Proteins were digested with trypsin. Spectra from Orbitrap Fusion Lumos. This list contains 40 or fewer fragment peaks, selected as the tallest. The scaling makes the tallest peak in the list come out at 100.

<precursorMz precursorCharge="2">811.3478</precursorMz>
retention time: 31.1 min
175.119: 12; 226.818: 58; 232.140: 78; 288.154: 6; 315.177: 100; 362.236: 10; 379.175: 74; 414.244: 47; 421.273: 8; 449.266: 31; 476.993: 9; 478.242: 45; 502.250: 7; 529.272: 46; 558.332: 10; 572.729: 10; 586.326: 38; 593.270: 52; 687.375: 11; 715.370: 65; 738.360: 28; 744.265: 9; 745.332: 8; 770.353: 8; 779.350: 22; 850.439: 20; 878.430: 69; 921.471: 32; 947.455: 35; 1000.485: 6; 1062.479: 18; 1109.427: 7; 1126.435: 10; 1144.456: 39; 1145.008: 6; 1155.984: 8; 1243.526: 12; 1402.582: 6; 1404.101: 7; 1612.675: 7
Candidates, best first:
1. [TMTpro]-GSHEYC[Trioxidation]DVM[Oxidation]GR	0.90
Mods: a TMTpro tag on the N-terminus, trioxidation on C6 and oxidation on M9 | Chemical formula: C58[13C]7H101N17[15N]2O25S2 | Calculated mass: 1620.6833 Da | Bond coverage: 10 of 10 | Residues whose order the peaks leave open: none
Fragment matches:
175.119,y1
232.140,y2
315.177,y3-CH4SO
362.236,b1
379.175,y3
414.244,y4-CH4SO
421.273,a2
449.266,b2
478.242,y4
529.272,y5-CH4SO
558.332,a3
572.729,b7(2+)
586.326,b3
593.270,y5
687.375,a4
715.370,b4
744.265,y6
779.350,precursor-CH4SO(2+)
850.439,a5
878.430,b5
1109.427,y9-CH4SO
1126.435,b7-H2O
1144.456,b7
1243.526,b8